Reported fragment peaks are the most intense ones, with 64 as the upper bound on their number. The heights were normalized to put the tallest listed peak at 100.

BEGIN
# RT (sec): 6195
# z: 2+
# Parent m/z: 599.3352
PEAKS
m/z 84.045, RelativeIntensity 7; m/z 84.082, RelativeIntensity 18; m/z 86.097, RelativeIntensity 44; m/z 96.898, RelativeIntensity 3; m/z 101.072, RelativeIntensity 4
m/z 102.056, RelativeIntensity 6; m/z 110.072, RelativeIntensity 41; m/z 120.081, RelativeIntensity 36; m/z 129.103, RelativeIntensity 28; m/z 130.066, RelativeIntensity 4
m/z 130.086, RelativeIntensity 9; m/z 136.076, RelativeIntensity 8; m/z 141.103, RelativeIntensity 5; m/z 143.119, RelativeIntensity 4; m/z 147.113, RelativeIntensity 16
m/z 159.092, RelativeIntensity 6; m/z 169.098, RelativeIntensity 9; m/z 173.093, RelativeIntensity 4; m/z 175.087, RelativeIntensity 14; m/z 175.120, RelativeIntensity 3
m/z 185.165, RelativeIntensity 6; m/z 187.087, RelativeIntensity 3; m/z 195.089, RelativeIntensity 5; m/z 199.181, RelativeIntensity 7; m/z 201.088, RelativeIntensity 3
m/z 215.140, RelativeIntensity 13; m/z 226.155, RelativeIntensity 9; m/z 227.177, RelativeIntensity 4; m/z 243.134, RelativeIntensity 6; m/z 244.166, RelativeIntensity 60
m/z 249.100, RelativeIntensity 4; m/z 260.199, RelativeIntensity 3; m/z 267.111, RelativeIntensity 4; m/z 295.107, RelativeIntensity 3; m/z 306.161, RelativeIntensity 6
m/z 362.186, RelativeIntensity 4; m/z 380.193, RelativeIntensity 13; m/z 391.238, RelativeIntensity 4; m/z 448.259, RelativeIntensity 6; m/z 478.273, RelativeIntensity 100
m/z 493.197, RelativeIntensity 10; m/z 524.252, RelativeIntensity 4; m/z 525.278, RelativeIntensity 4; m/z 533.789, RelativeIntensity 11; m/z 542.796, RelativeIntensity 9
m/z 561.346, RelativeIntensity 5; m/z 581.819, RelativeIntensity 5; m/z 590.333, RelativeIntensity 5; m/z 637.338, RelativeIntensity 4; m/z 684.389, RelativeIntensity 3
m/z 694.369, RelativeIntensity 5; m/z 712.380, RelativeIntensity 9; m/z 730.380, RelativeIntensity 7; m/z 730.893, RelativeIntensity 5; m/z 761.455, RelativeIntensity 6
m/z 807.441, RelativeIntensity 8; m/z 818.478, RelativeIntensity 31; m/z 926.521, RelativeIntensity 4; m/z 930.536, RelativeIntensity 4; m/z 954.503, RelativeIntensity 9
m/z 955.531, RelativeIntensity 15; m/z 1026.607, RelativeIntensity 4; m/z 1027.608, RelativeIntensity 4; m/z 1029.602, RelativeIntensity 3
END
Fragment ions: 147.113 is y1, 244.166 is y2, 391.238 is y3, 448.259 is y4, 561.346 is y5, 761.455 is y7, 818.478 is y8, 955.531 is y9, 478.273 is y9^2+, 542.796 is y10^2+, 243.134 is b2, 380.193 is b3, 524.252 is b5, 637.338 is b6, 807.441 is b8, 954.503 is b9, 129.103 is y1-18, 130.086 is y1-17, 226.155 is y2-18, 533.789 is y10-18^2+, 362.186 is b3-18, 215.140 is a2, 590.333 is parent-18^2+, 195.089 is internal-HG, 199.181 is internal-IL-28, 227.177 is internal-IL, 267.111 is internal-Q(+0.98)H, 84.082 is Imm-K-17, 86.097 is Imm-L/I, 110.072 is Imm-H, 120.081 is Imm-F
Call: LQ(+0.98)HGSILGFPK (99%)
Precursor mass error: +0.4 ppm
Intensity explained: 76%
Cleavages seen: 10 of 10
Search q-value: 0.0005
From protein: Glutamate dehydrogenase 1, mitochondrial (Glud1, P26443)
Location: 353-363
Stretches of unproven order: none

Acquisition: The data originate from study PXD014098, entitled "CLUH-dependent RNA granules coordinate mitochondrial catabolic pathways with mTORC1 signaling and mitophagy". Organism(s): Mus musculus. The sample: material: primary hepatocytes; genotype: liver-specific Cluh knockout. Proteins were proteolysed with trypsin. Which instrument and fragmentation? Q Exactive and HCD.